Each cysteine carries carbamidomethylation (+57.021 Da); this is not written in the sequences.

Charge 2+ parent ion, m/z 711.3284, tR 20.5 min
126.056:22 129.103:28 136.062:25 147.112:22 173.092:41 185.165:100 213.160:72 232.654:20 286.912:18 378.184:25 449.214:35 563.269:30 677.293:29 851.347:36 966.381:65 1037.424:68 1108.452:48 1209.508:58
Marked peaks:
m/z 147.112: y1 +K
m/z 378.184: y3 +CA
m/z 449.214: y4 +A
m/z 563.269: y5 +N
m/z 851.347: y7 +CQ
m/z 966.381: y8 +D
m/z 1037.424: y9 +A
m/z 1108.452: y10 +A
m/z 1209.508: y11 +T
m/z 213.160: b2 +LV
m/z 129.103: y1-18
m/z 185.165: a2
m/z 173.092: TA internal
Leading candidate: LVTAADCQNACAK
Probability correct: 99%
Lower-ranked matches: nothing close
Matched intensity: 85% | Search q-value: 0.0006 | Order not shown by the fragments: L1-V2, C7-Q8, C11-A12

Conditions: Conditions of this sample: organism: Turritopsis sp; material: early stolon; treatment: mechanical injury. Digest: trypsin. The instrument in this experiment was LTQ Orbitrap; ions were fragmented by HCD.